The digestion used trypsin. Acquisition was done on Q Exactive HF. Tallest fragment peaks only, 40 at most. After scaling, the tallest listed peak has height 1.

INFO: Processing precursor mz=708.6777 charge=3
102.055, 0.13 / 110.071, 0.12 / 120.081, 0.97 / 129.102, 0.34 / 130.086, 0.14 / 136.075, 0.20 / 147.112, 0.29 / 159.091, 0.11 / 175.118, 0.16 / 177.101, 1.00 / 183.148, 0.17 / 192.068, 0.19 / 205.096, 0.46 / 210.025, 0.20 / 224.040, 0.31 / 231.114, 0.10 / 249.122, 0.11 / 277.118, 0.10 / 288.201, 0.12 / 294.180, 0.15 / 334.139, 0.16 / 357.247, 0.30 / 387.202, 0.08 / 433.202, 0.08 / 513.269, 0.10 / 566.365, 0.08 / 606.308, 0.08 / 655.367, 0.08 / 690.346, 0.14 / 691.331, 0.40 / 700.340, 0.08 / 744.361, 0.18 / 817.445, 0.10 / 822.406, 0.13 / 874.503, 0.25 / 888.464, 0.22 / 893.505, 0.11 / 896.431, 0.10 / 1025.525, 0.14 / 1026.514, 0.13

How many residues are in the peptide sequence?
The peptide is 19 residues long.

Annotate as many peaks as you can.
{"147.11": "y1 +K", "357.25": "y3 +PI", "888.46": "y9", "1025.53": "y10 +H", "513.27": "y10++", "606.31": "y11++ +W", "744.36": "y13++ +FE", "822.41": "y15++ +GV", "205.10": "b2 +GF", "334.14": "b3 +E", "129.10": "y1-H2O", "130.09": "y1-NH3", "177.10": "a2", "249.12": "internal-FE-CO", "277.12": "internal-FE", "433.20": "internal-EFGV", "102.06": "immonium E", "110.07": "immonium H", "120.08": "immonium F", "159.09": "immonium W"}

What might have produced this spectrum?
GFEFGVFEWHANGTSTPIK 99%

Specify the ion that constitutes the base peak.
The m/z 177.101 peak is a2, meaning the first 2 residues (GF), charge 1+, minus CO.

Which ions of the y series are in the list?
y1, y3, y9, y10, y11, y13 and y15.

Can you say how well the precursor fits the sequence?
The error is 0.0 ppm, given a calculated m/z of 708.6777.

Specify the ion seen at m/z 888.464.
The peak at m/z 888.464 comes from y9, that is, the last 9 residues (ANGTSTPIK), charge 1+.